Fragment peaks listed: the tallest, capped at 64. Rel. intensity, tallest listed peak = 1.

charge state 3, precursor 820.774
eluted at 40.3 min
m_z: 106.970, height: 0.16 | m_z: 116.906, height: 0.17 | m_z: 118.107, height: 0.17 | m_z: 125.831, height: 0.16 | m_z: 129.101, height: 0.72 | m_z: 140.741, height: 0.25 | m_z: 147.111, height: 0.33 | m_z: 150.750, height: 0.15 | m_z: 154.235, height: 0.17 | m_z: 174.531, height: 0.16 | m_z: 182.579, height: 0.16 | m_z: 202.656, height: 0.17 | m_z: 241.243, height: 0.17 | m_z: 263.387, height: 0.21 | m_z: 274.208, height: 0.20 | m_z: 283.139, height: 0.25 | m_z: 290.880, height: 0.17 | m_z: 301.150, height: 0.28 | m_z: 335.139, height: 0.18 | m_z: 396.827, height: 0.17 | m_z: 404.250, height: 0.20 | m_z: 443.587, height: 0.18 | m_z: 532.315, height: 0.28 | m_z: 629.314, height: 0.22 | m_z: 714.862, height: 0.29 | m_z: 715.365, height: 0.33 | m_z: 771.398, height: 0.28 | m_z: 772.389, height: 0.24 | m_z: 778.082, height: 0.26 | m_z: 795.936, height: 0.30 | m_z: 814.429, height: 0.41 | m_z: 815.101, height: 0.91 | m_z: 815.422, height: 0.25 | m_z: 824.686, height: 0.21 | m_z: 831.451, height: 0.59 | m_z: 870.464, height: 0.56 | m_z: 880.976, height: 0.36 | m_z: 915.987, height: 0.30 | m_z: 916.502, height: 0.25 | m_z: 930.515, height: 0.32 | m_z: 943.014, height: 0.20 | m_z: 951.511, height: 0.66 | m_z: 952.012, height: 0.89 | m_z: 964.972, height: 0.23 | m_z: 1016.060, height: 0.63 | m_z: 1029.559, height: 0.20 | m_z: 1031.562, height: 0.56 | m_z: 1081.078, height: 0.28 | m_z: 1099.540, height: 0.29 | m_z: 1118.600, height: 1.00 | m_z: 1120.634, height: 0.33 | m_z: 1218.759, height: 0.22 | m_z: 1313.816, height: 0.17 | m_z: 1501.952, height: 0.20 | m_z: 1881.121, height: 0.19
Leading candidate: GATAEKAAAVGTAN(deam)KSTVEGIQASVK
Certainty: tentative
Also possible: GATAEKAAAVGTANKSTVEGIQASVK picked at isotope +1, tentative
The extra dalton could be deamidation or an isotope peak.
Taxon: Homo sapiens
Assignments under the best match: 147.11 y1, 404.25 y4, 532.32 y5, 831.45 y8, 930.52 y9, 1031.56 y10, 1118.60 y11, 795.94 y16^2, 880.98 y18^2, 916.50 y19^2, 952.01 y20^2, 1016.06 y21^2, 778.08 y24^3, 301.15 b4, 629.31 b7, 771.40 b9, 870.46 b10, 715.37 b16^2, 815.42 b18^2, 129.10 y1-H2O, 814.43 y8-NH3, 943.01 y20-H2O^2, 283.14 b4-H2O, 1099.54 b24-NH3^2, 815.10 precursor-NH3^3

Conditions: organism=Homo sapiens. Dissociation method: HCD.